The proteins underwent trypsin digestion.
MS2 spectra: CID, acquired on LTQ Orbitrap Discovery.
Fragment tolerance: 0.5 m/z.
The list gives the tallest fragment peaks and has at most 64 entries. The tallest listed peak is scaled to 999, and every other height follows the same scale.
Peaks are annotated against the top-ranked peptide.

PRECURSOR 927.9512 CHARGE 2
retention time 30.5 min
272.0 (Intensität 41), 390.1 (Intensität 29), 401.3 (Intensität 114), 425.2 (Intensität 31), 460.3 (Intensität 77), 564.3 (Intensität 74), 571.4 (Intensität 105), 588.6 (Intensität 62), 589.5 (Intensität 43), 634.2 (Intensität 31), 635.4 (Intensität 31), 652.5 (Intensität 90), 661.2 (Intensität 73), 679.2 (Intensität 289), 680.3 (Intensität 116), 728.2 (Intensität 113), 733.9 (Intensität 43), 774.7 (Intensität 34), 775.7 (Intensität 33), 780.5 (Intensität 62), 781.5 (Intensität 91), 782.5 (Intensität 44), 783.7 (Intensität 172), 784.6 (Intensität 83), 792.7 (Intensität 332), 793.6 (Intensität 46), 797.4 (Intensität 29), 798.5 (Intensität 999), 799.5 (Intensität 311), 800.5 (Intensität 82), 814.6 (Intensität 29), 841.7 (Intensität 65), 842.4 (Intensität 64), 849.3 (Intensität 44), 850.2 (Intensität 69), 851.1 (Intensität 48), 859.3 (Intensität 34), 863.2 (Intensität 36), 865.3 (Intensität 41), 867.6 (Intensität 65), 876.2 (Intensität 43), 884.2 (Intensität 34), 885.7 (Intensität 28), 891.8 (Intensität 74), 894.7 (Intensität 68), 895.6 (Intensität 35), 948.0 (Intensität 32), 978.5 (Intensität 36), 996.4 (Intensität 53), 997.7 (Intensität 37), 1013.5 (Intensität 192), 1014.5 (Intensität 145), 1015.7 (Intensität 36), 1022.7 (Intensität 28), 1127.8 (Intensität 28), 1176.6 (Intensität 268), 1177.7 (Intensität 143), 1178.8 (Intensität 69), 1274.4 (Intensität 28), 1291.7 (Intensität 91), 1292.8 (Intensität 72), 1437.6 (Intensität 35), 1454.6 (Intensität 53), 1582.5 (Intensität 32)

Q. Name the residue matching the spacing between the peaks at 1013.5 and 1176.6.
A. The gap equals 163.1 and corresponds to tyrosine (Y), which has a residue mass of 163.1.

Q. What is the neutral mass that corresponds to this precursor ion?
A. Take the m/z, subtract 1.00728, multiply what remains by 2, and you get 1853.888 Da.

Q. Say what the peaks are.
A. 272.0 b2, 401.3 b3, 460.3 y4, 564.3 b4, 571.4 y5-NH3, 661.2 b5-H2O, 679.2 b5, 680.3 b5 isotope, 728.2 y12(2+), 780.5 y7-H2O, 781.5 y7-NH3, 782.5 y7-NH3 isotope, 783.7 y13-H2O(2+), 792.7 y13(2+), 798.5 y7, 799.5 y7 isotope, 850.2 y14(2+), 1013.5 y9, 1014.5 y9 isotope, 1176.6 y10, 1177.7 y10 isotope, 1291.7 y11, 1292.8 y11 isotope, 1454.6 y12

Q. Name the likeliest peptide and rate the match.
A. {"(cam)-VDEYDYSKPIQGQQK": "highly likely"}

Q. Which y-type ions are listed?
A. y4, y7, y9, y10, y11, y12, y13 and y14.

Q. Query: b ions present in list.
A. b2, b3, b4 and b5.